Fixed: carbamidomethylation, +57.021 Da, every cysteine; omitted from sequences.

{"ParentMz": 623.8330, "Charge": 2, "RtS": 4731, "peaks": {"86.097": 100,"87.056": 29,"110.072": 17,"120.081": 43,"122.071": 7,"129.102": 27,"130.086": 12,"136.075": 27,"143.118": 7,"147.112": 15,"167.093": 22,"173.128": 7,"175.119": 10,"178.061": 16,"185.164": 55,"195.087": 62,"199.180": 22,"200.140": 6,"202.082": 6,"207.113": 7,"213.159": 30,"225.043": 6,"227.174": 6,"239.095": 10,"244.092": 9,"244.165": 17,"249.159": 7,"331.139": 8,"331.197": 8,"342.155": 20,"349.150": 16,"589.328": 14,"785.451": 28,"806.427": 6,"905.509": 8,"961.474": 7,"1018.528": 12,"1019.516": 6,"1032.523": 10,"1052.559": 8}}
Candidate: GHFVTFINSPK, secure
Modifications: none; Calculated monoisotopic mass: 1245.6506 Da; Precursor error: +0.7 ppm; Share of listed intensity explained: 53%; Observed mass: 1245.651 Da
Ion assignments: 147.112 [y1] | 244.165 [y2] | 331.197 [y3] | 905.509 [y8] | 195.087 [b2] | 342.155 [b3] | 129.102 [y1-H2O] | 130.086 [y1-NH3] | 167.093 [a2] | 202.082 [int NS] | 86.097 [Imm-L/I] | 87.056 [Imm-N] | 110.072 [Imm-H] | 120.081 [Imm-F]

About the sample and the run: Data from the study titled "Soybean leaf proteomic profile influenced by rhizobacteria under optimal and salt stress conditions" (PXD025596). The biological material was derived from Glycine max. Recorded for this sample: material: leaf; setting: growth chamber, vermiculite; time: 28 days after planting. Proteolytic enzyme: trypsin. Tandem mass spectra were obtained on Q Exactive HF.